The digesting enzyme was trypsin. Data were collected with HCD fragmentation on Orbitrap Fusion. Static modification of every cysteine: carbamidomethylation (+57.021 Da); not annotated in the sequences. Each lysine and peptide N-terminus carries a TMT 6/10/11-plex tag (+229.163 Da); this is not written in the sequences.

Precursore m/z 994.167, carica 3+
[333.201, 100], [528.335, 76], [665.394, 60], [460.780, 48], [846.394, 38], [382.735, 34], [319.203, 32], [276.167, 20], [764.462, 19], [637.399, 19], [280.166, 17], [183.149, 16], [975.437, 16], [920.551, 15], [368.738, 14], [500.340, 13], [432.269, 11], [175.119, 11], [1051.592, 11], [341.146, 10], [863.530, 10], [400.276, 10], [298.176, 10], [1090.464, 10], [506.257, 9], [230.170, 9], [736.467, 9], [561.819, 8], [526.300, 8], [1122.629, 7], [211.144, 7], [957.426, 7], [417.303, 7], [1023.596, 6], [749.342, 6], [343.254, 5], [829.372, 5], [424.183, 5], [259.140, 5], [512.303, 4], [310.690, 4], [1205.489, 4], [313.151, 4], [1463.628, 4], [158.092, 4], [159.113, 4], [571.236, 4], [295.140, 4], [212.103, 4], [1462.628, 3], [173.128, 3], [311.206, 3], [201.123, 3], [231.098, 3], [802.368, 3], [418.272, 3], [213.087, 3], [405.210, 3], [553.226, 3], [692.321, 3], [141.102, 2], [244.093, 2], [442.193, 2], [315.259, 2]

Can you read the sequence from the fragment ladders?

The precursor is at m/z 994.167, its charge is 3+, and its neutral mass is 2979.479 Da.

y ions read from the C-terminal end; the starting point is water plus a proton (19.018):
y1 175.119: +156.101 = R
y2 276.167: +101.048 = T
y3 405.210: +129.043 = E
y4 506.257: +101.047 = T
y(n) 692.321: +186.064 = a mass that would fit W, or A + D, or E + G
y(n) 749.342: +57.021 = G
y(n) 846.394: +97.052 = P
y(n) 975.437: +129.043 = E
y(n) 1090.464: +115.027 = D
y(n) 1205.489: +115.025 = D
y(n) 1462.628: +257.139 = a mass that would fit R + T
How far from the last y ion to MH+? 1517.86 = an unread stretch

Take a proton (1.007) as the start and read the b series from the N-terminus:
b1 343.254: +342.247 = L/I with the terminal +229.16
b2 400.276: +57.022 = G
b3 528.335: +128.059 = Q
b4 665.394: +137.059 = H
b5 764.462: +99.068 = V
b6 863.530: +99.068 = V
b7 920.551: +57.021 = G
b8 1051.592: +131.041 = M
b9 1122.629: +71.037 = A

Across the two ladders, b 1122.629 to the complement of y 1462.628: 396.24 = an unread stretch

The steps fix LGQHVVGMA[396.24][257.139]DDEPG[186.064]TETR, where a mass stands for residues that they leave open. Read L as L or I.

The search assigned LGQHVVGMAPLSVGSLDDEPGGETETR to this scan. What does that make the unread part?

PLSV accounts for the 396.24 gap (calc. 396.237).
GSL accounts for the 257.139 gap (calc. 257.138).
GE accounts for the 186.064 gap (calc. 186.064).
Peptide mass: 2979.481 Da (calculated).

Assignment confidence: 99%
Assigned peaks: [(175.119, "y1"), (276.167, "y2"), (405.210, "y3"), (506.257, "y4"), (692.321, "y6"), (749.342, "y7"), (846.394, "y8"), (975.437, "y9"), (1090.464, "y10"), (1205.489, "y11"), (1462.628, "y14"), (343.254, "b1"), (400.276, "b2"), (528.335, "b3"), (665.394, "b4"), (333.201, "b4^2+"), (764.462, "b5"), (382.735, "b5^2+"), (863.530, "b6"), (432.269, "b6^2+"), (920.551, "b7"), (460.780, "b7^2+"), (1051.592, "b8"), (526.300, "b8^2+"), (1122.629, "b9"), (561.819, "b9^2+"), (158.092, "y1-NH3"), (259.140, "y2-NH3"), (829.372, "y8-NH3"), (957.426, "y9-H2O"), (315.259, "a1"), (500.340, "a3"), (637.399, "a4"), (736.467, "a5"), (1023.596, "a8"), (173.128, "internal LS-CO"), (183.149, "internal PL-CO"), (201.123, "internal LS"), (211.144, "internal PL"), (212.103, "internal PGG"), (213.087, "internal ET-H2O"), (231.098, "internal ET"), (244.093, "internal GGE"), (280.166, "internal PLS-H2O"), (298.176, "internal PLS"), (341.146, "internal EPGG"), (442.193, "internal PGGET"), (571.236, "internal PGGETE"), (230.170, "intact tag"), (1463.628, "y14 iso1")]